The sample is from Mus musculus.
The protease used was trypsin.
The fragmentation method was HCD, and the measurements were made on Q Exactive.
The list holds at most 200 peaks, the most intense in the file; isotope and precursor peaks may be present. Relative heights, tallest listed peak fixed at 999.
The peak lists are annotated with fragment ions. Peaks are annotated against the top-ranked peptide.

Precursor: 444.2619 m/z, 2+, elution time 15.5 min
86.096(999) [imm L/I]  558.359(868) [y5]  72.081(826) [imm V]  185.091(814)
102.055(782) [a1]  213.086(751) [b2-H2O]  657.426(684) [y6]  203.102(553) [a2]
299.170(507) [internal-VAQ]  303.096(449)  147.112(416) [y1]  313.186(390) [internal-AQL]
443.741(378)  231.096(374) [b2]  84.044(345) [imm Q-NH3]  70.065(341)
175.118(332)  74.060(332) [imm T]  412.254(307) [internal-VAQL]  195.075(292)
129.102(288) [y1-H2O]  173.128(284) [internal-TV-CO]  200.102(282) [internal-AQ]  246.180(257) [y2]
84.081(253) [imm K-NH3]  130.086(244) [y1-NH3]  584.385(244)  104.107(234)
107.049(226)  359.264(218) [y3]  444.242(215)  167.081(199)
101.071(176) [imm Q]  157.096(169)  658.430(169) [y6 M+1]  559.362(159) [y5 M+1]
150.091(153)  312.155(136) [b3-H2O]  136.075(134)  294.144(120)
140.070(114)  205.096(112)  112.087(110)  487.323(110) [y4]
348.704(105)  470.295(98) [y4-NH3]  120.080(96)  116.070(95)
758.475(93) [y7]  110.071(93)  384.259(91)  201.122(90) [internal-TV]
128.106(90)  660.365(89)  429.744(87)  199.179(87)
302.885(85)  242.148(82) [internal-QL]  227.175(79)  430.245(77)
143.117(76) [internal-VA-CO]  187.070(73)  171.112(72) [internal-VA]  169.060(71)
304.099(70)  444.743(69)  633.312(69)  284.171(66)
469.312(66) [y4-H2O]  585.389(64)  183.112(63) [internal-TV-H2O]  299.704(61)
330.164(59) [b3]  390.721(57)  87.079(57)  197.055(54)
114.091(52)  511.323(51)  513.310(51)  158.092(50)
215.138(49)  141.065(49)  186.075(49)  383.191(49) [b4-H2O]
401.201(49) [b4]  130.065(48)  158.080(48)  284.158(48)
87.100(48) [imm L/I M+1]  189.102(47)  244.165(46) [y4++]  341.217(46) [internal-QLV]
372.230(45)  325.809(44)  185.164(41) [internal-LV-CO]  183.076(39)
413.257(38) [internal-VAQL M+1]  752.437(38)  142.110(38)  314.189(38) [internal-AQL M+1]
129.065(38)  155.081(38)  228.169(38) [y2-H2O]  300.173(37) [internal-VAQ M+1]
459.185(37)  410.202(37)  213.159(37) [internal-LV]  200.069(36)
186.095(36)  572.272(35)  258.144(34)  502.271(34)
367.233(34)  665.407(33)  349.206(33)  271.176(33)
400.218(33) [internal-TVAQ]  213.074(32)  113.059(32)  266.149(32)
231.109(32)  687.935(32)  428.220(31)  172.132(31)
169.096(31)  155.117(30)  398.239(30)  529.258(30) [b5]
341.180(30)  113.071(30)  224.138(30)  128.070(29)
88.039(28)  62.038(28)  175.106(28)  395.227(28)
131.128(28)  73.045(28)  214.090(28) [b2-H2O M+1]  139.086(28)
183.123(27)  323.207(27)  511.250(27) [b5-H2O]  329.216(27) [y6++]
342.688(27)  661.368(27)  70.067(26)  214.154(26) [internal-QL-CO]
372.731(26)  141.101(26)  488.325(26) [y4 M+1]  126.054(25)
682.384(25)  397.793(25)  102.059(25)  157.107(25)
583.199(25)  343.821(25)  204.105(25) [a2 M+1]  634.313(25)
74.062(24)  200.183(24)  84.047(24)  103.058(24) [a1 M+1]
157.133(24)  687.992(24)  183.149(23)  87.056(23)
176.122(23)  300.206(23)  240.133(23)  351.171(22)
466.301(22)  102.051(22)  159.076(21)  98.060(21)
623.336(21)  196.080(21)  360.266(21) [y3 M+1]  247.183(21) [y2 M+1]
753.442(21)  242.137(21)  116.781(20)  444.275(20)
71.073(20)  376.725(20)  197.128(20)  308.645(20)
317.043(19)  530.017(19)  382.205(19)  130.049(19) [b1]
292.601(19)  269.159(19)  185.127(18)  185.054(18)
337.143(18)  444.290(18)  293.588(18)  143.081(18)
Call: (ac)-STVAQLVK
P(correct): 85%
Could also be: something unlisted - 15%
Monoisotopic mass: 886.5124 Da
Backbone bonds with an ion: 7 of 7
From protein: ATP synthase F(1) complex subunit alpha, mitochondrial (Atp5f1a, Q03265)
Residues: 254-261
Residues the ladder does not order: none